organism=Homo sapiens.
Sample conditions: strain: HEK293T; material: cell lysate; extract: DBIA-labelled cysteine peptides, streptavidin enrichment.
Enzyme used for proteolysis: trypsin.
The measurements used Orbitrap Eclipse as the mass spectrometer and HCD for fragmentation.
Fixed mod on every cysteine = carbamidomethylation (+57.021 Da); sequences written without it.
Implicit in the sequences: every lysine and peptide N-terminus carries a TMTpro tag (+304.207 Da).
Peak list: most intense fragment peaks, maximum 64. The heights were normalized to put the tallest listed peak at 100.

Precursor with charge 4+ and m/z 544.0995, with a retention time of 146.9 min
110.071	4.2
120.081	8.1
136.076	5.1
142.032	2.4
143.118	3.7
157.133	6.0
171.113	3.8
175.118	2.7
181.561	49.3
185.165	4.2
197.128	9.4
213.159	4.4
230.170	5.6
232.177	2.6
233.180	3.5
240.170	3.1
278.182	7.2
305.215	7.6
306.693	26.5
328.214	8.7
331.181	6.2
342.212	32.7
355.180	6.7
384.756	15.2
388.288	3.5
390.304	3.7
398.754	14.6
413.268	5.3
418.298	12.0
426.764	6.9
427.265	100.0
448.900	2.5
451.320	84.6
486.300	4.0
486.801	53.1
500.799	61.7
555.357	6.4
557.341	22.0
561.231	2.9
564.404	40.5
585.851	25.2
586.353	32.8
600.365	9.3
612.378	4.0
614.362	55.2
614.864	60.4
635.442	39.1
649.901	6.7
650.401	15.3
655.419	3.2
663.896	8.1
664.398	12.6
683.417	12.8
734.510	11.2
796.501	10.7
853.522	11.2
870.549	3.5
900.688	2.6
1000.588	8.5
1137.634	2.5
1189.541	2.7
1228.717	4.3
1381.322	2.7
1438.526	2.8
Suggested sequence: IHGALGFLGGVLVALK
Match confidence: firm
PTMs: only the fixed ones | Elemental formula: C91[13C]14H175N21[15N]4O23 | Calculated mass: 2172.3644 Da | Explained intensity: 74% | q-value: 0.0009 | Organism: Homo sapiens | Measured neutral mass: 2172.369 Da
Ions assigned: 110.071 Imm-H, 120.081 Imm-F, 143.118 int LG-CO, 171.113 int LG, 185.165 int VL-CO, 213.159 int VL, 278.182 b2++, 305.215 intact tag, 306.693 b3++, 342.212 b4++, 390.304 a1, 398.754 b5++, 418.298 b1, 427.265 b6++, 451.320 y1, 500.799 b7++, 555.357 b2, 557.341 b8++, 564.404 y2, 585.851 b9++, 586.353 b9++ M+1, 612.378 b3, 614.362 b10++, 614.864 b10++ M+1, 635.442 y3, 655.419 a4, 663.896 b11++, 664.398 b11++ M+1, 683.417 b4, 734.510 y4, 796.501 b5, 853.522 b6, 1000.588 b7